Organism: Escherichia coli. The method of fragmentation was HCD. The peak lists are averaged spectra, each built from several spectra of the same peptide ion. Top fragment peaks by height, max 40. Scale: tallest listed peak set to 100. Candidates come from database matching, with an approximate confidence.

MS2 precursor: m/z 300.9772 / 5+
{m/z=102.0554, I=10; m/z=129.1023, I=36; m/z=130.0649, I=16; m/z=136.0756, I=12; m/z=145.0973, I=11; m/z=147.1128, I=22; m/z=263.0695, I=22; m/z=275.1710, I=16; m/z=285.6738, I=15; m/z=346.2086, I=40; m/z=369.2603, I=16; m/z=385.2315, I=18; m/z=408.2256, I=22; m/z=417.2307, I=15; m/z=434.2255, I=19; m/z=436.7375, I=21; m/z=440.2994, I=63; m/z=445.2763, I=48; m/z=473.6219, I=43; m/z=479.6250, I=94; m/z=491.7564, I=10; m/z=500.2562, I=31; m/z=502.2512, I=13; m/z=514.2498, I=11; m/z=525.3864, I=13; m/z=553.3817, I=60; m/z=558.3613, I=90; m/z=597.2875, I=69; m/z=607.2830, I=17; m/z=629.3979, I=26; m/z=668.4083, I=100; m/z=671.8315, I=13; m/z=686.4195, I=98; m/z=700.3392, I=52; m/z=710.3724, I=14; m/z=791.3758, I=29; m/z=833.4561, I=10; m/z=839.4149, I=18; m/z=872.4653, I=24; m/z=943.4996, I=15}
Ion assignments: {"y1": 147.1128, "y3": 275.1710, "y4": 346.2086, "y5": 445.2763, "y6": 558.3613, "y7": 629.3979, "y8": 686.4195, "y9": 833.4561, "y9^2+": 417.2307, "b3": 369.2603, "b4": 440.2994, "b5": 553.3817, "b6": 668.4083, "b7^2+": 408.2256, "b8": 872.4653, "b8^2+": 436.7375, "b9": 943.4996, "y1-H2O": 129.1023, "y9-CH4SO^2+": 385.2315, "a5": 525.3864, "DM(ox) internal": 263.0695}
Match: RVLALDM(ox)GALVAGAK
How sure: very high, 99%
Modified residues: oxidation on M7 | Backbone bonds with an ion: 11 of 14 | Taxon: Escherichia coli